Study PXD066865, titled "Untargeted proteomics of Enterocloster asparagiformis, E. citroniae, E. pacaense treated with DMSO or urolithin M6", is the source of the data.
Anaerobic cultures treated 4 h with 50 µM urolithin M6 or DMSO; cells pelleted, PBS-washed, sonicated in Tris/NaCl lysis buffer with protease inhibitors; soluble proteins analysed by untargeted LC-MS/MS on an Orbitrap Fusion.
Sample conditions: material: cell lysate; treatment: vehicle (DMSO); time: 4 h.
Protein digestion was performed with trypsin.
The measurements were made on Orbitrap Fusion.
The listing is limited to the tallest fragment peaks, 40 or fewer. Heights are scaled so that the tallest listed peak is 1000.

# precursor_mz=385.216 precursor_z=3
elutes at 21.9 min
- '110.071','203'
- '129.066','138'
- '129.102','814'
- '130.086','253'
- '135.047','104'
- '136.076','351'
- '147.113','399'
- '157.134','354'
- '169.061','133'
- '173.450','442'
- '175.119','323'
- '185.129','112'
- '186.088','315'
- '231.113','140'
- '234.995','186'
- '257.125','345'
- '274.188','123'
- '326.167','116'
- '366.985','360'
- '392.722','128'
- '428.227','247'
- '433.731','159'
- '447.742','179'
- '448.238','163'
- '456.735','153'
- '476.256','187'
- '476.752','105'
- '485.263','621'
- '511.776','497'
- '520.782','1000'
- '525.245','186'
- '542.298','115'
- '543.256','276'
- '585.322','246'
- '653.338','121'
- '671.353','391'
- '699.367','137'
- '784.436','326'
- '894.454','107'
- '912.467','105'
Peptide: LAGQLKDSGHK
Confidence: 0.99
Modifications: none; Theoretical neutral mass: 1152.6251 Da; Bonds covered: 7 of 10; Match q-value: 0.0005; Precursor neutral mass: 1152.626 Da
Peak annotations: 147.113 -> y1, 428.227 -> y4, 543.256 -> y5, 671.353 -> y6, 784.436 -> y7, 392.722 -> y7++, 485.263 -> y9++, 520.782 -> y10++, 185.129 -> b2, 129.102 -> y1-H2O, 130.086 -> y1-NH3, 525.245 -> y5-H2O, 653.338 -> y6-H2O, 447.742 -> y8-H2O++, 448.238 -> y8-NH3++, 476.256 -> y9-H2O++, 476.752 -> y9-NH3++, 511.776 -> y10-H2O++, 157.134 -> a2, 129.066 -> internal AG, 186.088 -> internal GQ, 257.125 -> internal AGQ, 110.071 -> immonium H